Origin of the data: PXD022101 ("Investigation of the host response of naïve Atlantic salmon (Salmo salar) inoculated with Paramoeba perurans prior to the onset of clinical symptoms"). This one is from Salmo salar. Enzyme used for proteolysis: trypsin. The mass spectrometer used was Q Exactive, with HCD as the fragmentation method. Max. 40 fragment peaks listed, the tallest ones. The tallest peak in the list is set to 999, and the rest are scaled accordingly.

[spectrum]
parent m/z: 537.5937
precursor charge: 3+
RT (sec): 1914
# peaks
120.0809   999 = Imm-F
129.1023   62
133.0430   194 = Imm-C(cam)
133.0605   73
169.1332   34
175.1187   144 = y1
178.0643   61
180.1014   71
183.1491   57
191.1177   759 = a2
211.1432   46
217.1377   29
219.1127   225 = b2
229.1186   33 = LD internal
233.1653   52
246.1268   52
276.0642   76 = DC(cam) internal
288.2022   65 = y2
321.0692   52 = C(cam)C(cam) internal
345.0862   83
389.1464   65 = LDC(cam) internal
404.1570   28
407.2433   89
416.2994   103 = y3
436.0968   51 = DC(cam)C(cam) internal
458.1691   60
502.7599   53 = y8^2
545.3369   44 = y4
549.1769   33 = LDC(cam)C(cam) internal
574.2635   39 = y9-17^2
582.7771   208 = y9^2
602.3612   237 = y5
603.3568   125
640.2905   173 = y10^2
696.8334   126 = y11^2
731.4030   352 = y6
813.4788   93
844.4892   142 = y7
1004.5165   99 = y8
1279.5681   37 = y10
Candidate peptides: {"AFLDC(cam)C(cam)IEGEKLR": "confident"}
Modifications: carbamidomethylation on C5 and carbamidomethylation on C6
Chemical formula: C68H111N19O22S2
Monoisotopic mass: 1609.7592 Da
Mass error: +0.0 ppm
Intensity explained: 81%
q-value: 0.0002
Protein: Complement C4 (LOC106573398, A0ABM3EVL7)
Observed mass: 1609.759 Da